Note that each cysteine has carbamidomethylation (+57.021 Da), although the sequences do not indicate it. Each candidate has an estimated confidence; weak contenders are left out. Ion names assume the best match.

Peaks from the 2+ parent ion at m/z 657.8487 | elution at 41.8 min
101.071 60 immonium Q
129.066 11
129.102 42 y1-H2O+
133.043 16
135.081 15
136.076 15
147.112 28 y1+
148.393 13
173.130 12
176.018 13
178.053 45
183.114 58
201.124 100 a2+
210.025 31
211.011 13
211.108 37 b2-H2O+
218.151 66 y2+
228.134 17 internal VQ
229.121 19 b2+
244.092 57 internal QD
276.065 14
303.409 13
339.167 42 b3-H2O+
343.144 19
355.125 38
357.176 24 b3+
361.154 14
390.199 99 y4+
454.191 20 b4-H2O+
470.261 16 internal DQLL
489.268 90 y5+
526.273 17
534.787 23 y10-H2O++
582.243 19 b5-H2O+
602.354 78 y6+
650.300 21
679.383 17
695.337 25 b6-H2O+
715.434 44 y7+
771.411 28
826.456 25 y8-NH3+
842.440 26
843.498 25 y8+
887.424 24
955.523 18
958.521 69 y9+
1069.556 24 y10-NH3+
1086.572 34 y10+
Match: EVQDQLLVGDAK
Conf.: 99%
Modified residues: none
Calculated monoisotopic mass: 1313.6827 Da
Explained intensity: 69%
Bonds covered: 9 of 11
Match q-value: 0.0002
Order taken from the database: E1-V2, G9-D10

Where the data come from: Digestion enzyme: trypsin. Mass spectrometer: Q Exactive. Fragmentation method: HCD.